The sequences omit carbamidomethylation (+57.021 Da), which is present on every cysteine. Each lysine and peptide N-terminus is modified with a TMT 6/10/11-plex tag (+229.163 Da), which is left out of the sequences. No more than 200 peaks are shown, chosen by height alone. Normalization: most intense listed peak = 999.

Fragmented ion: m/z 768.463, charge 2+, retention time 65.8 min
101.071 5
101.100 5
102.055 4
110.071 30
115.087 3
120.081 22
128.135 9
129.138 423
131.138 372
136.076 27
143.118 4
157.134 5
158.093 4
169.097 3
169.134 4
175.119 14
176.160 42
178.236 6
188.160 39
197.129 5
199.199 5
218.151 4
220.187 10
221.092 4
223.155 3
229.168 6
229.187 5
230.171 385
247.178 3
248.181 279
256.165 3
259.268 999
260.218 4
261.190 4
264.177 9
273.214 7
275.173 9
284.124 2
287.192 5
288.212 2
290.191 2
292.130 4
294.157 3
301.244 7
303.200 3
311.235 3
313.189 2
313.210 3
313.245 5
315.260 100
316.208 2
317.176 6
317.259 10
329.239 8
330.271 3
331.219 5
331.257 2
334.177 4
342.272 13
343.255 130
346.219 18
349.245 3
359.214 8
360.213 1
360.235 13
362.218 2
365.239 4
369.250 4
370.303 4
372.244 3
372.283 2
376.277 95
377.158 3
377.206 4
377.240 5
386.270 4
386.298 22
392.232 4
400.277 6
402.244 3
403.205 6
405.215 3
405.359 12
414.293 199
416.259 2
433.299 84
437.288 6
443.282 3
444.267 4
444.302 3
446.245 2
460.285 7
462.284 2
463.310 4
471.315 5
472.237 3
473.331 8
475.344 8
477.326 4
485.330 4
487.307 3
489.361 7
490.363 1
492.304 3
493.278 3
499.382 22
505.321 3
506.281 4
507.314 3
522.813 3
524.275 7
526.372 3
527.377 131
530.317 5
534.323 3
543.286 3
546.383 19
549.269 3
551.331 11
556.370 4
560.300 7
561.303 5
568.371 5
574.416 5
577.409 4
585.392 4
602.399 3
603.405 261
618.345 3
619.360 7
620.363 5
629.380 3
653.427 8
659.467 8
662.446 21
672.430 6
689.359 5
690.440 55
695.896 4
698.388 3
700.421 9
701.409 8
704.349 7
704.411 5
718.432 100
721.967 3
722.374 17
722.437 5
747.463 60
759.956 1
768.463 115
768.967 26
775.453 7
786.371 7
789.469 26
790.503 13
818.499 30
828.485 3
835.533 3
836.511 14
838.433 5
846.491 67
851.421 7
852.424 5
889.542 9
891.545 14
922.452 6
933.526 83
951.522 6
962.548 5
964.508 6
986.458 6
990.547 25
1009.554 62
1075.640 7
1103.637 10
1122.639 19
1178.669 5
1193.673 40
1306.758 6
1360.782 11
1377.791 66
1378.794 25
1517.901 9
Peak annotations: 376.28 [y1], 433.30 [y2], 546.38 [y3], 603.41 [y4], 718.43 [y5], 789.47 [y6], 846.49 [y7], 1009.55 [y8], 1122.64 [y9], 1193.67 [y10], 343.26 [b1], 414.29 [b2], 527.38 [b3], 690.44 [b4], 747.46 [b5], 818.50 [b6], 933.53 [b7], 990.55 [b8], 1103.64 [b9], 585.39 [y4-18], 701.41 [y5-17], 672.43 [b4-18], 315.26 [a1], 386.30 [a2], 499.38 [a3], 662.45 [a4], 790.50 [a6], 962.55 [a8], 1075.64 [a9], 759.96 [p-17(2+)], 768.46 [p(2+)], 221.09 [int. YG], 292.13 [int. YGA], 334.18 [int. LYG], 405.22 [int. ALYG], 136.08 [Y immonium], 230.17 [intact tag], 128.14 [reporter], 129.14 [reporter], 131.14 [reporter], 768.97 [p(2+) isotope]
Best hit: IALYGAN[Deamidated]GIGK, 99%
Mods: deamidation on N7
Monoisotopic mass: 1534.9125 Da
Share of listed intensity explained: 58%
Backbone bonds with an ion: 10 of 10
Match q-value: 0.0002
From protein: Uncharacterized ABC transporter ATP-binding protein YfmM (yfmM, O34512)
Location: 353-363
Stretches of unproven order: none

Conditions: Sampled organism(s): Bacillus subtilis PY79. Sample conditions: strain: PY79; material: mature spores; extract: high pH reversed-phase peptide fraction; fraction: 6. Peptides were generated by digestion with trypsin. The instrument in this experiment was Orbitrap Fusion.